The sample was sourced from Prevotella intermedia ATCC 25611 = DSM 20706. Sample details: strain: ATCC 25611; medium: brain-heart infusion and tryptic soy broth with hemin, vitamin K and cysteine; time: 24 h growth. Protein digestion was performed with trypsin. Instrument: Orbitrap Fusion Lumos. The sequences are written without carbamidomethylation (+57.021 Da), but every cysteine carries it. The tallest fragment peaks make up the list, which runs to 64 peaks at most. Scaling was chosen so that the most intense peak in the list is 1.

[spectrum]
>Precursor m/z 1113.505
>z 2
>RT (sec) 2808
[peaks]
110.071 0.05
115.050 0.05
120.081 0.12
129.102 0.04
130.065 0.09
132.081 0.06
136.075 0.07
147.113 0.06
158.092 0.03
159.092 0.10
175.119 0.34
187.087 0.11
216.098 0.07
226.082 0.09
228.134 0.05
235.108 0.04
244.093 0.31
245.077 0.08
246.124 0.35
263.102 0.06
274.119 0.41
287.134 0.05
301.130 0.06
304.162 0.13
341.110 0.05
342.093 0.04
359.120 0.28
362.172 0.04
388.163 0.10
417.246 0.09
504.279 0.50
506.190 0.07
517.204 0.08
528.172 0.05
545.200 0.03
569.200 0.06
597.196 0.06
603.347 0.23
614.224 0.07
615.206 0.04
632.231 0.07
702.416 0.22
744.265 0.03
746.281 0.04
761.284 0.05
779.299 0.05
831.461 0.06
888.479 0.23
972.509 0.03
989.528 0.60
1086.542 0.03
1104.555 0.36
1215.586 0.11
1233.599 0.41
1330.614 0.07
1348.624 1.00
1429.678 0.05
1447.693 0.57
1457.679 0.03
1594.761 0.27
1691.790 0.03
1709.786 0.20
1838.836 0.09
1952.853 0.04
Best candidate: SWNEDFVDEDTGEVVSIER [90%]
Modified residues: none
Chemical formula: C95H140N24O38
Intensity explained: 90%
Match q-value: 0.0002
Source protein: DNA-directed RNA polymerase (rpoB, K4LMZ7)
Protein positions: 236-254
Species: Prevotella intermedia
Measured neutral mass: 2224.995 Da
Peak labels: 120.081 -> F immonium, 158.092 -> y1-NH3, 159.092 -> W immonium, 175.119 -> y1, 216.098 -> int(NE-CO), 226.082 -> int(NE-H2O), 235.108 -> int(DF-CO), 244.093 -> int(NE), 245.077 -> int(ED), 246.124 -> a2, 263.102 -> int(DF), 274.119 -> b2, 287.134 -> y2-NH3, 301.130 -> int(WN), 304.162 -> y2, 341.110 -> int(NED-H2O), 359.120 -> int(NED), 362.172 -> int(DFV), 388.163 -> b3, 417.246 -> y3, 504.279 -> y4, 506.190 -> int(NEDF), 517.204 -> b4, 545.200 -> int(WNED), 603.347 -> y5, 614.224 -> b5-H2O, 615.206 -> b5-NH3, 632.231 -> b5, 702.416 -> y6, 761.284 -> b6-H2O, 779.299 -> b6, 831.461 -> y7, 888.479 -> y8, 972.509 -> y9-NH3, 989.528 -> y9, 1086.542 -> y10-H2O, 1104.555 -> y10, 1215.586 -> y11-H2O, 1233.599 -> y11, 1330.614 -> y12-H2O, 1348.624 -> y12, 1429.678 -> y13-H2O, 1447.693 -> y13, 1594.761 -> y14, 1691.790 -> y15-H2O, 1709.786 -> y15, 1838.836 -> y16